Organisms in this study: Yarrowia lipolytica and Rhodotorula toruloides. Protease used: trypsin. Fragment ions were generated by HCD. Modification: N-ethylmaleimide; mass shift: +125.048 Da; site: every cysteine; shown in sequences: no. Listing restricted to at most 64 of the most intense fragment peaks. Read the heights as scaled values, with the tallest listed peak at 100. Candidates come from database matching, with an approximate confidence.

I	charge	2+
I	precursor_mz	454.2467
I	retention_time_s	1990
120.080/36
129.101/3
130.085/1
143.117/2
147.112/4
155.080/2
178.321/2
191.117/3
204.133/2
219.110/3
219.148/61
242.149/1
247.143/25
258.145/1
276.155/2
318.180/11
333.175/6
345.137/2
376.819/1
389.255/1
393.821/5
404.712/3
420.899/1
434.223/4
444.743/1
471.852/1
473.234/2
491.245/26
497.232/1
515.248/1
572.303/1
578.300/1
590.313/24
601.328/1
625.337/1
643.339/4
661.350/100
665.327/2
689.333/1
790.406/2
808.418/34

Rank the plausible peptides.
1. VFAVGTGEK: 99%

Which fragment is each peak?
F immonium 120.080
y1-H2O+ 129.101
y1-NH3+ 130.085
y1+ 147.112
internal-FA-CO 191.117
internal-FA 219.110
a2+ 219.148
b2+ 247.143
y2-H2O+ 258.145
y2+ 276.155
b3+ 318.180
y3+ 333.175
internal-GTGE 345.137
y8++ 404.712
y4+ 434.223
y5-H2O+ 473.234
y5+ 491.245
y6-H2O+ 572.303
y6+ 590.313
y7-H2O+ 643.339
y7+ 661.350
y8-H2O+ 790.406
y8+ 808.418

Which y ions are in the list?
y1, y2, y3, y4, y5, y6, y7 and y8.

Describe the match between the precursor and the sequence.
From the calculated m/z, 454.2478, an error of -2.5 ppm follows.

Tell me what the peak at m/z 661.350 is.
m/z 661.350 corresponds to y7+, i.e. the last 7 residues (AVGTGEK), charge 1+.